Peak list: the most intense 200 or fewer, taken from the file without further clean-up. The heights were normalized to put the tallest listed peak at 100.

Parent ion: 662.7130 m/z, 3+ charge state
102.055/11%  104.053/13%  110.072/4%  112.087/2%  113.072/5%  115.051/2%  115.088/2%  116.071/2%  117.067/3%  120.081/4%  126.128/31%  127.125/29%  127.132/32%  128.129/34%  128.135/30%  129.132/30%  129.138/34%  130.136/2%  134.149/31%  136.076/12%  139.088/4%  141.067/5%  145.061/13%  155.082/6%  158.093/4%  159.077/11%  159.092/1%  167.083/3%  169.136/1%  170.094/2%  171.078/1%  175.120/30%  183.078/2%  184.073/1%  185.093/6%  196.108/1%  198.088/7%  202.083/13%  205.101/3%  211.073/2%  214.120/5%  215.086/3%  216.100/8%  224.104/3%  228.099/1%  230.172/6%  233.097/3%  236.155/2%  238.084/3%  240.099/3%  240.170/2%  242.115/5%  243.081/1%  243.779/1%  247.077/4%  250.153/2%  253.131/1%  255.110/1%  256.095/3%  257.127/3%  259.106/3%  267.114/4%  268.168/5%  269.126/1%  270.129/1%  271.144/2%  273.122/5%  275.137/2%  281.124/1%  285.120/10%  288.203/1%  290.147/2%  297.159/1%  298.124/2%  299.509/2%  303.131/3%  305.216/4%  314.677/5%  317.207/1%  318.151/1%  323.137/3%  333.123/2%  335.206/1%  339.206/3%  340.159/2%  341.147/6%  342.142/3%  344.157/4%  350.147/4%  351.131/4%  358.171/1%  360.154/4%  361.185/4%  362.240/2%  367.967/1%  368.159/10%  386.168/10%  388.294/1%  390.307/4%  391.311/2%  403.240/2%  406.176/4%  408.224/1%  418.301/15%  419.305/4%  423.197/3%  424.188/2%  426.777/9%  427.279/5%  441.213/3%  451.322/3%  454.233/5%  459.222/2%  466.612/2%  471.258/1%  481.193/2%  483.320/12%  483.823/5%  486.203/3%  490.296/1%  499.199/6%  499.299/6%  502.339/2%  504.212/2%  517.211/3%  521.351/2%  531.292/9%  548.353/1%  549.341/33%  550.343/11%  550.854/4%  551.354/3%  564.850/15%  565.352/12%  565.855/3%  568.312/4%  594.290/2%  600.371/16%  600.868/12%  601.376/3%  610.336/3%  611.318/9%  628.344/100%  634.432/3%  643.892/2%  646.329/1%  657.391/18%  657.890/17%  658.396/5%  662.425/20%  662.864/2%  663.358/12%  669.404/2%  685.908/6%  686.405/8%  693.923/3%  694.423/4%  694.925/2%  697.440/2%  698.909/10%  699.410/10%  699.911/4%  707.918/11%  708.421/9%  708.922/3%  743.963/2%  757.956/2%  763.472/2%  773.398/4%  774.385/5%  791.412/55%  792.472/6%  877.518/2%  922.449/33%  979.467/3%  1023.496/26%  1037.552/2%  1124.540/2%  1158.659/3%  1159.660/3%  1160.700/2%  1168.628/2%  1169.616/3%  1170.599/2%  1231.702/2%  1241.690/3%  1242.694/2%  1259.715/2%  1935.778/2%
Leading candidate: [+304.2071]-GHVAPQNTFLDTIIR [60%]
Interpreted peaks: immonium H (110.072), immonium R-NH3 (112.087), immonium F (120.081), reporter ion (126.128), reporter ion (127.125), reporter ion (127.132), reporter ion (128.129), reporter ion (128.135), reporter ion (129.132), reporter ion (129.138), reporter ion (130.136), reporter ion (134.149), y1-NH3 (158.093), y1 (175.120), b2++ (250.153), y2 (288.203), tag ion (305.216), b4++ (335.206), b1 (362.240), b2 (499.299), y4 (502.339), b4 (669.404), y7 (877.518)

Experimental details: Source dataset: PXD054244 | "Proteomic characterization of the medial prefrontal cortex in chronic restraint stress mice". The specimen is from Mus musculus. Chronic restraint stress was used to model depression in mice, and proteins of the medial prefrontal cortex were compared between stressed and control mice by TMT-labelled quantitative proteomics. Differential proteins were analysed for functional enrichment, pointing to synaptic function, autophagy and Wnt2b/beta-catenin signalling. Digestion was done with trypsin. Instrument for these spectra: Orbitrap Fusion Lumos.